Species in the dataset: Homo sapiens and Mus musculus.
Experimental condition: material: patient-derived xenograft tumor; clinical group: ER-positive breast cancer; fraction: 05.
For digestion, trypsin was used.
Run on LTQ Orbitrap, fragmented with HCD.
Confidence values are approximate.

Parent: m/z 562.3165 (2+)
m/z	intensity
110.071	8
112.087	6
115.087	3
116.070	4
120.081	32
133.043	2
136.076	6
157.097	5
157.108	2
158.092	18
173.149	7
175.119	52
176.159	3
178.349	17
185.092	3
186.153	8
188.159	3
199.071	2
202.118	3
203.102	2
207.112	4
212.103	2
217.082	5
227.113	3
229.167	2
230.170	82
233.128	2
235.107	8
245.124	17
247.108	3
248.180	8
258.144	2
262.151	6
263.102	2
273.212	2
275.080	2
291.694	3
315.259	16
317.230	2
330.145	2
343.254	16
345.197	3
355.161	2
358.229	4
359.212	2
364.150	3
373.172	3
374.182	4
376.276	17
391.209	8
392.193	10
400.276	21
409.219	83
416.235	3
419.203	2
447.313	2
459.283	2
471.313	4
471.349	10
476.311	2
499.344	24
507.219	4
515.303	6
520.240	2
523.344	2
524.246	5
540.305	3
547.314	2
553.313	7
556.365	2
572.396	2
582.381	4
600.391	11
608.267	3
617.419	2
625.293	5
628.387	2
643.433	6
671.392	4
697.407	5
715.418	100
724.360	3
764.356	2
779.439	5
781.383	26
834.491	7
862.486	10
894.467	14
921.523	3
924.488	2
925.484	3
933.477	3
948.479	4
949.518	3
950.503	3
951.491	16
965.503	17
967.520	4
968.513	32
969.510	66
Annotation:
- y1 +R, 175.119
- y2 +S, 262.151
- y3 +F, 409.219
- y7, 779.439
- b1 +[TMT6plex]-D, 345.197
- b2 +A, 416.235
- b3 +V, 515.303
- b4 +L, 628.387
- b5 +S, 715.418
- b6 +F, 862.486
- b7 +S, 949.518
- y1-H2O, 157.108
- y1-NH3, 158.092
- y2-NH3, 245.124
- y3-H2O, 391.209
- y3-NH3, 392.193
- b5-H2O, 697.407
- a4, 600.391
- a6, 834.491
- a7, 921.523
- parent-H2O 2+, 553.313
- immonium R-NH3, 112.087
- immonium F, 120.081
- tag ion, 230.170
Interpretation: [TMT6plex]-DAVLSFSR, 0.55; else [TMT6plex]-DAVLSSFR, 0.15
The order of two neighbouring residues is in doubt.